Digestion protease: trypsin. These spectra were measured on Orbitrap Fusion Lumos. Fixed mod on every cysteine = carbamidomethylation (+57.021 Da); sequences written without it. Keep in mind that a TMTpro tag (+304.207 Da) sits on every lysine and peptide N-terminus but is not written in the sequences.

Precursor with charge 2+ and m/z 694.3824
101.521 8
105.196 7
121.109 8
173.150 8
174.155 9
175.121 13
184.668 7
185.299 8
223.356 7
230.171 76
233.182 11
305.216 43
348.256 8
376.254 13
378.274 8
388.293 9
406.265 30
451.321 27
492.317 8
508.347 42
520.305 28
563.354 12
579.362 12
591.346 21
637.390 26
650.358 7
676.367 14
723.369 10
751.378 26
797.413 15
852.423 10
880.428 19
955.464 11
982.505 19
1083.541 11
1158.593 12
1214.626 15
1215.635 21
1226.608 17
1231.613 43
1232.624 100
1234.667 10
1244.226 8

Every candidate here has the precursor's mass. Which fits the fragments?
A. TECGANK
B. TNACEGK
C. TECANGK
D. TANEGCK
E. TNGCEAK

The answer is TNACEGK, option B. For the b and y ions, the match counts are 3 for A, 10 for B, 5 for C, 5 for D and 4 for E.

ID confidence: confident
Peaks accounted for: 305.216 tag ion, 508.347 y2+, 406.265 b1+, 520.305 b2+, 451.321 y1+, 637.390 y3+, 751.378 b4+, 591.346 b3+, 880.428 b5+, 982.505 y6+, 797.413 y4+, 563.354 a3+, 852.423 a5+, 378.274 a1+, 492.317 a2+